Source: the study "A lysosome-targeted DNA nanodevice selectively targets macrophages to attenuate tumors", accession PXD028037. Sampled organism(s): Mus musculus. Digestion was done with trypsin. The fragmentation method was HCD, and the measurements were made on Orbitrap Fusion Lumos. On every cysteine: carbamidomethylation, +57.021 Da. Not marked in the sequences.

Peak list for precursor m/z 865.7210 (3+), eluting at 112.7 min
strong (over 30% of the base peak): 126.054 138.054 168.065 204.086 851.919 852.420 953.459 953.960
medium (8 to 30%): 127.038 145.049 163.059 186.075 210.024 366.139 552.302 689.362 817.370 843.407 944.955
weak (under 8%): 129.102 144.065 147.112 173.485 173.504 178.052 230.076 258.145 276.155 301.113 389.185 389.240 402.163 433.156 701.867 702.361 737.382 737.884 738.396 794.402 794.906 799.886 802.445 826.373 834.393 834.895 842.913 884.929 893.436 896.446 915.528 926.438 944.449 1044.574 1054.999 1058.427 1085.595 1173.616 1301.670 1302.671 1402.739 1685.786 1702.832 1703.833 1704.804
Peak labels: 147.112 (y1 +K), 276.155 (y2 +E), 389.240 (y3 +L), 552.302 (y4 +Y), 689.362 (y5 +H), 802.445 (y6 +L), 915.528 (y7 +I), 1044.574 (y8 +E), 1173.616 (y9 +E), 1301.670 (y10 +Q), 701.867 (y11 2+ +T), 737.382 (y12 2+ +A), 794.402 (y13 2+ +N), 230.076 (b2 +DN), 301.113 (b3 +A), 402.163 (b4 +T), 129.102 (y1-H2O), 258.145 (y2-H2O), 138.054 (ox HexNAc fragment), 144.065 (ox HexNAc fragment), 168.065 (ox HexNAc-2H2O), 186.075 (ox HexNAc-H2O), 204.086 (ox HexNAc), 366.139 (ox HexHexNAc), 851.919 (Y0 2+), 953.459 (Y1 2+), 1054.999 (Y2 2+), 1702.832 (Y0), 737.884 (y12 2+ 13C), 794.906 (y13 2+ 13C), 852.420 (Y0 2+ 13C), 953.960 (Y1 2+ 13C), 1302.671 (y10 13C), 1703.833 (Y0 13C)
Putative peptide: DN(+892.32)ATQEEILHYLEK (prob. 0.90)
Formula: C108H171N21O52; Precursor error: +1.1 ppm; Explained intensity: 75%; Bond coverage: 13 of 13; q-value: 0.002; Protein match: Prosaposin (Psap, Q61207); Protein's organism: Mus musculus; Order taken from the database: none